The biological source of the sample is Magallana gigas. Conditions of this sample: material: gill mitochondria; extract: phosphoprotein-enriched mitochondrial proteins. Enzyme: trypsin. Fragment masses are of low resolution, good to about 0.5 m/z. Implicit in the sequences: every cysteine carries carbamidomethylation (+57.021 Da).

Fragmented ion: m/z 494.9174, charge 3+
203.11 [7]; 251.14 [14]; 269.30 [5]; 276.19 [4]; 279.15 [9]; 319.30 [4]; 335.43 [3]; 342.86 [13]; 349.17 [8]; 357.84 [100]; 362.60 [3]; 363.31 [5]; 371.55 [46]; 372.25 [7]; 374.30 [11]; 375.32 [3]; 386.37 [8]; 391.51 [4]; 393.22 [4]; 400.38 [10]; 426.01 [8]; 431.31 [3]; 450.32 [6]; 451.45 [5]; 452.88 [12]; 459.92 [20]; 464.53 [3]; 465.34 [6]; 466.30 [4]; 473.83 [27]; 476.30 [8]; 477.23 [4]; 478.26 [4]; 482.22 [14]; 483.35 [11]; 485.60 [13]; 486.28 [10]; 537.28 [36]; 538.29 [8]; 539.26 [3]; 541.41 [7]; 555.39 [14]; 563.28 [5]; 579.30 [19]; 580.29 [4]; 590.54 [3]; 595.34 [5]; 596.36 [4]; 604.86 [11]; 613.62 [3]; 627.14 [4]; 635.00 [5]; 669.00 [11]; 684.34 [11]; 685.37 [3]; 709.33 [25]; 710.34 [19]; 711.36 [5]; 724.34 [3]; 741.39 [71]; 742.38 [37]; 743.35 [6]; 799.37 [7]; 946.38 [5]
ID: DVHNLYGFYVQK, very strong
Modified residues: none
Error: +0.0 ppm
Intensity explained: 43%
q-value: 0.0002
Measured neutral mass: 1481.730 Da
Assigned peaks: y3 (374.30) | y4 (537.28) | y5 (684.34) | y5²⁺ (342.86) | y6 (741.39) | y7²⁺ (452.88) | y10²⁺ (635.00) | b5 (579.30) | b7 (799.37) | b7²⁺ (400.38) | b8 (946.38) | b8²⁺ (473.83) | b9²⁺ (555.39) | b10²⁺ (604.86) | b11²⁺ (669.00) | y6²⁺ or b6²⁺ (371.55) | y3 iso1 (375.32) | y4 iso1 (538.29) | b5 iso1 (580.29) | y5 iso1 (685.37)